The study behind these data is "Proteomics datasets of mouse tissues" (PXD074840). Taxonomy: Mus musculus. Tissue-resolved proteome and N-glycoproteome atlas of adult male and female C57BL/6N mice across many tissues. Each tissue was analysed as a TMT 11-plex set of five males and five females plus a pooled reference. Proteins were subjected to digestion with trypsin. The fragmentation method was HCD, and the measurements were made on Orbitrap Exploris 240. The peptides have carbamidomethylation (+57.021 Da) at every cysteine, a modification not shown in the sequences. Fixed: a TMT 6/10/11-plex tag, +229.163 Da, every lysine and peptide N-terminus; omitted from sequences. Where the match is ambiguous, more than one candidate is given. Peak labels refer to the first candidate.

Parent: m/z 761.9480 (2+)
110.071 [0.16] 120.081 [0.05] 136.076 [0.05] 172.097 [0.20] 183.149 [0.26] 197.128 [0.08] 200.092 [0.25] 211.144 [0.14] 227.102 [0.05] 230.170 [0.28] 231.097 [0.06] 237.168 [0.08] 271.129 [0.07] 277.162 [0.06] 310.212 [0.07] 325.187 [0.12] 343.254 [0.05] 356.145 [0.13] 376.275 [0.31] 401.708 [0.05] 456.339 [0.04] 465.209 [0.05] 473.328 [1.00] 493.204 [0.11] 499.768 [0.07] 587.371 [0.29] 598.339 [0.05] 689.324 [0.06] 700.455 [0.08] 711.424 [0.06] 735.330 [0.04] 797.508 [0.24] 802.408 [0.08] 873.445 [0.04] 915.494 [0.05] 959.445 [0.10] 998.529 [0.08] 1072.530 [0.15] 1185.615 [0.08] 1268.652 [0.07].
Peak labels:
120.081 immonium F
230.170 intact tag
343.254 b1
376.275 y1
456.339 b2
Suggested sequence: LLVSADDFGK - probable, 90%
Modifications: only the fixed ones | Precursor error: +0.4 ppm | Explained intensity: 14% | Bond coverage: 3 of 9 | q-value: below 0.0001 | From protein: Echinoderm microtubule-associated protein-like 2 (Eml2, Q7TNG5) | Location: 587-596 | Protein's organism: Mus musculus | Measured neutral mass: 1521.881 Da